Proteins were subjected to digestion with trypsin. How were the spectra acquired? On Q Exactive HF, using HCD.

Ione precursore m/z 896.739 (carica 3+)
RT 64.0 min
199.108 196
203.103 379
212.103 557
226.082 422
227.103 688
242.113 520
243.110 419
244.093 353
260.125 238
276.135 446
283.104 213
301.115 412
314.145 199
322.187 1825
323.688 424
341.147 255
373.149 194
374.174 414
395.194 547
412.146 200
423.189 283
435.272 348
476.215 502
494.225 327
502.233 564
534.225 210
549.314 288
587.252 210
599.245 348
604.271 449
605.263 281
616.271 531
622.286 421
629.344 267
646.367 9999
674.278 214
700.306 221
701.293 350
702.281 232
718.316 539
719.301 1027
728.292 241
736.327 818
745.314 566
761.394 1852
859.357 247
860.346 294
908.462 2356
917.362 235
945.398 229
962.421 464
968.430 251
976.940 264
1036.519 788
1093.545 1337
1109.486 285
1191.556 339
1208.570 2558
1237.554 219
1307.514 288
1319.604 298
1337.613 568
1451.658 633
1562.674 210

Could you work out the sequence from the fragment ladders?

The 3+ precursor at m/z 896.739 corresponds to a neutral mass of 2687.195 Da.

y-ion ladder, read starting at the C-terminus, from H2O plus a proton (19.018):
y2 322.187: +303.169 = perhaps F + R (order unknown)
y3 435.272: +113.085 = L/I
y4 549.314: +114.042 = N
y5 646.367: +97.053 = P
y6 761.394: +115.027 = D
y7 908.462: +147.068 = F
y8 1036.519: +128.057 = Q
y9 1093.545: +57.026 = G
y10 1208.570: +115.025 = a gap consistent with D
y11 1337.613: +129.043 = E
y12 1451.658: +114.045 = N
Difference between MH+ and the last y ion: 1236.54 = a stretch that the mass alone does not identify

b series from the N-terminal end, starting value H+ (1.007):
b2 203.103: +202.096 = perhaps A + M, or C + V, or T + T (order unknown)
b3 260.125: +57.022 = G
b4 423.189: +163.064 = Y
b5 494.225: +71.036 = A
b6 622.286: +128.061 = Q
b7 736.327: +114.041 = N
b9 962.421: +226.094 = perhaps E + P (order unknown)
b10 1109.486: +147.065 = F
b11 1237.554: +128.068 = Q

The steps fix <202.096>GYAQN<226.094>FQNE<115.025>GQFDPNL<303.169>, where a mass stands for residues that they leave open. L is written for L/I.

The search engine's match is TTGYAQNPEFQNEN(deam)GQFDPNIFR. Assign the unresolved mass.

TT accounts for the 202.096 gap (calc. 202.095).
PE accounts for the 226.094 gap (calc. 226.095).
N(deam) accounts for the 115.025 gap (calc. 115.027).
FR accounts for the 303.169 gap (calc. 303.170).
Whole peptide: calculated 2687.189 Da, measured 2687.195.

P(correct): 99%
Annotated peaks:
  646.367 y5
  1208.570 y10
  908.462 y7
  761.394 y6
  322.187 y2
  1093.545 y9
  719.301 b7-17
  736.327 b7
  1036.519 y8
  227.103 internal PE
  1451.658 y12
  1337.613 y11
  745.314 internal PEFQNE
  502.233 internal PEFQ
  212.103 internal NP
  395.194 a4
  718.316 b7-18
  616.271 internal PEFQN
  242.113 b3-18
  476.215 b5-18
  962.421 b9
  604.271 b6-18
  276.135 internal FQ
  323.688 y5^2
  226.082 internal NE-18
  622.286 b6
  243.110 internal QN
  374.174 internal PEF
  301.115 internal N(deam)GQ
  203.103 b2
  244.093 internal NE
  435.272 y3
  494.225 b5
  1319.604 y11-18
  549.314 y4
  1109.486 b10
  423.189 b4
  629.344 y5-17
  976.940 y16^2
  341.147 internal NPE
  968.430 y16-17^2
  260.125 b3
  945.398 b9-17
  1237.554 b11
  1562.674 y13-17
  314.145 internal AQN
  199.108 internal PE-28